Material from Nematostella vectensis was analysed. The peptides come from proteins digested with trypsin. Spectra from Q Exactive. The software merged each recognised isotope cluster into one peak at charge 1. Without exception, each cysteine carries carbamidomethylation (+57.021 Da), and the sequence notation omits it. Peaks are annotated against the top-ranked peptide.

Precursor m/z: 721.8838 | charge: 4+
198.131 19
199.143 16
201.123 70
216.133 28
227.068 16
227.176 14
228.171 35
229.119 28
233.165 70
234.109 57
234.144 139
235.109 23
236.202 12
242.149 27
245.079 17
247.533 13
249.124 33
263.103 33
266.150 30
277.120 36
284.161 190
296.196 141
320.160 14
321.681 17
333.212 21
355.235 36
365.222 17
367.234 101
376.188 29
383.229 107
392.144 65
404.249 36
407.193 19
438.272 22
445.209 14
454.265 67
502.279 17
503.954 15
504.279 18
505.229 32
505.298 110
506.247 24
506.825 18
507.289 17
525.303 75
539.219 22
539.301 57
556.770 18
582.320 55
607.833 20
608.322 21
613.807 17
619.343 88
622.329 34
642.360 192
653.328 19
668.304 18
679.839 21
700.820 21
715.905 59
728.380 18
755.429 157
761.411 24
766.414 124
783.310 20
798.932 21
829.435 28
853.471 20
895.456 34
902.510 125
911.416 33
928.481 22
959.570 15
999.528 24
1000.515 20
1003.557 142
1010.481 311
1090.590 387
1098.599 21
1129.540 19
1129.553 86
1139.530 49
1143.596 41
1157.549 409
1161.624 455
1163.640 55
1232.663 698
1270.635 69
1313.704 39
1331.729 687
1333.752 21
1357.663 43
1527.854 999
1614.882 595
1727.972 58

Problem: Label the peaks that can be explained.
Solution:
| m/z | ion |
|---|---|
| 199.143 | VV internal |
| 201.123 | IS internal |
| 216.133 | y(2)-H2O |
| 227.068 | ED-H2O internal |
| 228.171 | b(2) |
| 229.119 | DI internal |
| 234.144 | y(2) |
| 235.109 | DF-CO internal |
| 242.149 | VAA internal |
| 245.079 | ED internal |
| 249.124 | TF internal |
| 263.103 | DF internal |
| 266.150 | SPV-H2O internal |
| 277.120 | FE internal |
| 284.161 | SPV internal |
| 296.196 | PVV internal |
| 321.681 | y(6)^2+ |
| 333.212 | y(3) |
| 367.234 | PVVA internal |
| 376.188 | DIF internal |
| 383.229 | SPVV internal |
| 392.144 | FED internal |
| 404.249 | y(4) |
| 407.193 | KYD internal |
| 438.272 | PVVAA internal |
| 502.279 | y(9)^2+ |
| 505.229 | DIFE internal |
| 505.298 | y(5) |
| 525.303 | PVVAAS internal |
| 607.833 | y(12)-H2O^2+ |
| 608.322 | y(12)-NH3^2+ |
| 619.343 | b(5) |
| 642.360 | y(6) |
| 715.905 | y(14)^2+ |
| 766.414 | b(6) |
| 798.932 | y(16)-H2O^2+ |
| 895.456 | b(7) |
| 902.510 | y(8) |
| 1003.557 | y(9) |
| 1010.481 | b(8) |
| 1090.590 | y(10) |
| 1129.553 | a(9) |
| 1139.530 | b(9)-H2O |
| 1157.549 | b(9) |
| 1161.624 | y(11) |
| 1232.663 | y(12) |
| 1270.635 | b(10) |
| 1331.729 | y(13) |
| 1357.663 | b(11) |
| 1527.854 | y(15) |
| 1614.882 | y(16) |
| 1727.972 | y(17) |

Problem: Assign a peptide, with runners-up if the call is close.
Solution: VKYDIFEDFISPVVAASTFLHTAVSK
Assignment confidence: 99%
Competing matches: n/a